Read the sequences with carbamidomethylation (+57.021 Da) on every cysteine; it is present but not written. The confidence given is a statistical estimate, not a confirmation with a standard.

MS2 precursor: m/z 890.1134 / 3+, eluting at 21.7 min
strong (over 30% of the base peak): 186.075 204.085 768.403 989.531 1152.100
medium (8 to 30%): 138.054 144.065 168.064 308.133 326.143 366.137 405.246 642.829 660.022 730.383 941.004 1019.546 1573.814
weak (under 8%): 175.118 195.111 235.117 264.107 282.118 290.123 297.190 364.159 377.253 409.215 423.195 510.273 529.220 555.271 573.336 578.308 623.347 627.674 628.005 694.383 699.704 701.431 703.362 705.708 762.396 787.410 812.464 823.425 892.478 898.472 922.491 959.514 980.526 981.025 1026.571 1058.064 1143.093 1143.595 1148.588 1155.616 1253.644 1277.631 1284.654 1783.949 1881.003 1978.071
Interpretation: STHPPPLPAKEEPVEALTFSR and O-linked sugar of composition HexNAc1Hex1 (+365.132 Da), position not fixed by the fragments
Certainty: very likely, 90%
Not ruled out: none
Peak identities:
m/z 138.054: oxonium HexNAc fragment
m/z 144.065: oxonium HexNAc fragment
m/z 168.064: oxonium HexNAc-2H2O
m/z 175.118: y1
m/z 186.075: oxonium HexNAc-H2O
m/z 195.111: internal-PP
m/z 204.085: oxonium HexNAc
m/z 235.117: internal-HP
m/z 297.190: internal-PAK
m/z 308.133: b3-H2O
m/z 326.143: b3
m/z 366.137: oxonium HexHexNAc
m/z 405.246: internal-PPPL
m/z 409.215: y3
m/z 423.195: b4
m/z 555.271: internal-PAKEE
m/z 573.336: internal-PPPLPA
m/z 578.308: b11++
m/z 623.347: y5
m/z 642.829: b12++
m/z 660.022: y18+++
m/z 694.383: y6
m/z 703.362: y12++
m/z 705.708: y19+++
m/z 730.383: b7
m/z 768.403: Y0+++
m/z 787.410: y14++
m/z 823.425: y7
m/z 892.478: y16++
m/z 898.472: b9
m/z 922.491: y8
m/z 941.004: y17++
m/z 980.526: y18-H2O++
m/z 981.025: y18-NH3++
m/z 989.531: y18++
m/z 1019.546: y9
m/z 1026.571: b10
m/z 1058.064: y19++
m/z 1148.588: y10
m/z 1152.100: Y0++
m/z 1155.616: b11
m/z 1253.644: Y1++
m/z 1277.631: y11
m/z 1284.654: b12
m/z 1573.814: y14
m/z 1783.949: y16
m/z 1881.003: y17

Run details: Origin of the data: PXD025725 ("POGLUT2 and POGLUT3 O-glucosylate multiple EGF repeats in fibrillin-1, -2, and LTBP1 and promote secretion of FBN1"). This one is from Homo sapiens. The peptides result from digestion with trypsin. Note that the data were acquired on Q Exactive with HCD fragmentation.